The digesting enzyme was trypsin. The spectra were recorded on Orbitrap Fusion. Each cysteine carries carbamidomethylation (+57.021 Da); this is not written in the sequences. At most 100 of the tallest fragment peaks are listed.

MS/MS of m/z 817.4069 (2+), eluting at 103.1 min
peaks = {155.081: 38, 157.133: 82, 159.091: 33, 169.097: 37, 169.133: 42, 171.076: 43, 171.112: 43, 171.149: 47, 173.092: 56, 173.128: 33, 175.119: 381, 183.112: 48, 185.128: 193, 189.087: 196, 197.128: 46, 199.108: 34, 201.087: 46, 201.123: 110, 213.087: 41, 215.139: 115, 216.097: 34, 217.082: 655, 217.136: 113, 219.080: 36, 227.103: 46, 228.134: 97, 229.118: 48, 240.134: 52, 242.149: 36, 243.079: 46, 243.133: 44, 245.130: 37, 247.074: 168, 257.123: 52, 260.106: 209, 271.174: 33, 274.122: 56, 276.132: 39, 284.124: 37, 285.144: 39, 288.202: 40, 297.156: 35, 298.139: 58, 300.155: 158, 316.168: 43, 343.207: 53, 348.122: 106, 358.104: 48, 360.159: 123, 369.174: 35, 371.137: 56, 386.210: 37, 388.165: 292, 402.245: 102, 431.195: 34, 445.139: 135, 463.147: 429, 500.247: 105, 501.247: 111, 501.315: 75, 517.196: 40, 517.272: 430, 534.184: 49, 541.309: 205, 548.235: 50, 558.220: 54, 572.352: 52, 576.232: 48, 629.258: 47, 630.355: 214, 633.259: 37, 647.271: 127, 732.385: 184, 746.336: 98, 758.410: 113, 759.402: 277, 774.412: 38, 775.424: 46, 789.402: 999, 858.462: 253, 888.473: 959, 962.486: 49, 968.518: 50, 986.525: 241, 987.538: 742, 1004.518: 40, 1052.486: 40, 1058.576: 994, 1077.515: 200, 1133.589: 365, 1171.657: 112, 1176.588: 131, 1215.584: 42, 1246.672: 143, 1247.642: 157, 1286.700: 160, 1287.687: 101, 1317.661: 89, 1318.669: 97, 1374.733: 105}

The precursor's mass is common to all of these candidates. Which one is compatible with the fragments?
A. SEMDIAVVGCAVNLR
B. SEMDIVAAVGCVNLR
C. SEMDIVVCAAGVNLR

SEMDIAVVGCAVNLR, labeled A. Series b and y, matched ions: 18 for A, 13 for B and 11 for C.

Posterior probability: 99%
Assignments: 157.133 [int(IA-CO)] | 171.112 [int(AV)] | 175.119 [y(1)] | 185.128 [int(IA)] | 189.087 [a(2)] | 201.123 [int(DI-CO)] | 217.082 [b(2)] | 219.080 [int(MD-CO)] | 228.134 [int(NL)] | 229.118 [int(DI)] | 247.074 [int(MD)] | 271.174 [y(2)-NH3] | 288.202 [y(2)] | 300.155 [int(DIA)] | 348.122 [b(3)] | 360.159 [int(MDI)] | 388.165 [int(VGCA)] | 402.245 [y(3)] | 431.195 [int(MDIA)] | 445.139 [b(4)-H2O] | 463.147 [b(4)] | 501.315 [y(4)] | 548.235 [a(5)] | 558.220 [b(5)-H2O] | 572.352 [y(5)] | 576.232 [b(5)] | 629.258 [b(6)-H2O] | 647.271 [b(6)] | 732.385 [y(6)] | 746.336 [b(7)] | 789.402 [y(7)] | 888.473 [y(8)] | 987.538 [y(9)] | 1058.576 [y(10)] | 1171.657 [y(11)] | 1286.700 [y(12)]